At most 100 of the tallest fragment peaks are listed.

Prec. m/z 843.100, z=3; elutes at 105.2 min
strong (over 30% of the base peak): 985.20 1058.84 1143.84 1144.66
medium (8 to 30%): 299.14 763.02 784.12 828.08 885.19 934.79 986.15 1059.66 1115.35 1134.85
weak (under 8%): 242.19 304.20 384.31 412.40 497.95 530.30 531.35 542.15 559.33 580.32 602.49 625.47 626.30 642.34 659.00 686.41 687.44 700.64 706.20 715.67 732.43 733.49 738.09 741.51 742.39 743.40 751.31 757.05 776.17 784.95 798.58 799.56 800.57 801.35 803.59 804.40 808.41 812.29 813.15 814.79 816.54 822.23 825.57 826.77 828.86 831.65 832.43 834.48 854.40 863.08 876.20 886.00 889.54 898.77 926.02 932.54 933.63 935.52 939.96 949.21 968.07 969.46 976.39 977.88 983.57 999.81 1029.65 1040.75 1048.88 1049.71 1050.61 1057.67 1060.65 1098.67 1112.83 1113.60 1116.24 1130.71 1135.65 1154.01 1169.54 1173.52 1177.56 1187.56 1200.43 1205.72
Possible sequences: {"[Carbamidomethyl]-ALGIFTVSDHILRDEATTPEER": "moderate"}
Precursor neutral mass: 2526.278 Da
Fragment matches:
304.20 → y2 +ER
530.30 → y4 +PE
732.43 → y6 +TT
803.59 → y7 +A
932.54 → y8 +E
659.00 → y11 2+ +LRD
784.12 → y13 2+ +HI
885.19 → y15 2+ +SD
934.79 → y16 2+ +V
985.20 → y17 2+ +T
1058.84 → y18 2+ +F
1115.35 → y19 2+ +I
1143.84 → y20 2+ +G
763.02 → y20 3+
242.19 → b2 +[Carbamidomethyl]-AL
299.14 → b3 +G
412.40 → b4 +I
559.33 → b5 +F
1098.67 → b10
863.08 → b15 2+
1134.85 → y20-H2O 2+
733.49 → y6 iso1
804.40 → y7 iso1
933.63 → y8 iso1

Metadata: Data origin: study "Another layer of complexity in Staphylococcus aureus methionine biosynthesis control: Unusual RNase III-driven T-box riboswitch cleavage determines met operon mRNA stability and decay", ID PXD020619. organism=Staphylococcus aureus subsp. aureus str. Newman. Experimental condition: strain: Newman; material: cells; medium: chemically defined medium without methionine; treatment: methionine addition after methionine deprivation; dose: 10 mM methionine; time: 60 min after methionine addition; method: Orbitrap Elite, label-free. Digestion enzyme: trypsin. Peptides were fragmented with CID. Expect fragment mass errors of up to 0.5 m/z.